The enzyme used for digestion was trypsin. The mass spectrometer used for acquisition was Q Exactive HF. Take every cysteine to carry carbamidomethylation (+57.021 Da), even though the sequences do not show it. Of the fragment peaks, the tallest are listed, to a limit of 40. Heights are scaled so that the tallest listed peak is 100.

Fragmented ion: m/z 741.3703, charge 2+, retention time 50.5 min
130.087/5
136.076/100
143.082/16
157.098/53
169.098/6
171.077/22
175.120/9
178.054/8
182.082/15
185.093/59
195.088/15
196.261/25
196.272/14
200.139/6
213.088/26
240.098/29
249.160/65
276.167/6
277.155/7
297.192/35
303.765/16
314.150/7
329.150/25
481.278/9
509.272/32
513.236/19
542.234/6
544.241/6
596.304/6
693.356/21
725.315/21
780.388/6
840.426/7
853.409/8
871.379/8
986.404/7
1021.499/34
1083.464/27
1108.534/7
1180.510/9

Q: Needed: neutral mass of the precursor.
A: The calculation (m/z − 1.00728) × 2 returns 1480.726 Da.

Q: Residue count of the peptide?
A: Number of residues: 13.

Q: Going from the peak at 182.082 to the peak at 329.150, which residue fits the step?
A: The separation is 147.068, consistent with phenylalanine (F) at residue mass 147.068.

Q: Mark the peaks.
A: 136.076 is imm(Y) | 182.082 is y1 | 249.160 is a2 | 277.155 is b2 | 297.192 is int(PAK) | 329.150 is y2 | 481.278 is int(PSPAK) | 509.272 is int(PAKPD) | 513.236 is y4 | 544.241 is int(PDPSF) | 725.315 is y6 | 853.409 is y7 | 1021.499 is y9 | 1108.534 is y10

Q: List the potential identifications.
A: YLPSPAKPDPSFY - confident, 99%

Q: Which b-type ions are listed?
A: b2.

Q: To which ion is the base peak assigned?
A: m/z 136.076, ion imm(Y), the immonium ion of tyrosine.